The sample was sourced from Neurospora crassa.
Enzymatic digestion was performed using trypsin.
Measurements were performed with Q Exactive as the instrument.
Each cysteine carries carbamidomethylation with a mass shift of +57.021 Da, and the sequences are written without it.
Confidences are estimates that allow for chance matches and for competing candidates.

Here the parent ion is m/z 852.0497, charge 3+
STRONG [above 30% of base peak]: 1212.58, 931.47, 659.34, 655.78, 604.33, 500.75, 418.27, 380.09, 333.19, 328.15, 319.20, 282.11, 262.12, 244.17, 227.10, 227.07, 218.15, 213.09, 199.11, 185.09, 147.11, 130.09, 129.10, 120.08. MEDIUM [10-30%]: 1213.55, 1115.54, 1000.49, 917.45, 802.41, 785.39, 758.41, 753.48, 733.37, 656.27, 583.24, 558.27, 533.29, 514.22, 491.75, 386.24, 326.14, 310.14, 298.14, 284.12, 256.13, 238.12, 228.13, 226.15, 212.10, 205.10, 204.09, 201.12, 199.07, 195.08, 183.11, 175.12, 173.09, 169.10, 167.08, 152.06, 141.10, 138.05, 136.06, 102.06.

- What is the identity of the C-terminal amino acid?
  Lysine (K)

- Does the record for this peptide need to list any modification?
  Yes, it carries phosphorylation on S17.

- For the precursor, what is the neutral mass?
  (m/z − 1.00728) × 3 = 2553.127 Da.

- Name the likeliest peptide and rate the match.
  FGGVGSAGGLNPETPDS[+79.9663]PTEADVTAK
ID confidence: 0.98
Close rivals: none close

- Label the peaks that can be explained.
  102.06 = immonium E, 120.08 = immonium F, 129.10 = y1-H2O, 130.09 = y1-NH3, 147.11 = y1, 201.12 = y2-NH3, 205.10 = b2, 218.15 = y2, 228.13 = internal GGL, 262.12 = b3, 310.14 = internal PET-H2O, 319.20 = y3, 328.15 = internal PET, 380.09 = internal PDS[+79.9663], 418.27 = y4, 500.75 = y10-H3PO4²⁺, 514.22 = internal PTEAD, 533.29 = y5, 558.27 = b7-H2O, 604.33 = y6, 655.78 = y12²⁺, 733.37 = y7, 785.39 = b10-H2O, 917.45 = b11, 931.47 = y9, 1000.49 = y10-H3PO4, 1212.58 = y12-H3PO4

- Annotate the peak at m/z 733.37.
  m/z 733.37 corresponds to y7, i.e. the last 7 residues (EADVTAK), charge 1+.

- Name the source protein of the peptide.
  Calcium-transporting ATPase (nca-2, Q1K6I5), residues 655 to 680.

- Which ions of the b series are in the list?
  b2, b3 and b11.

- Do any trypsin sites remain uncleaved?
  No, none.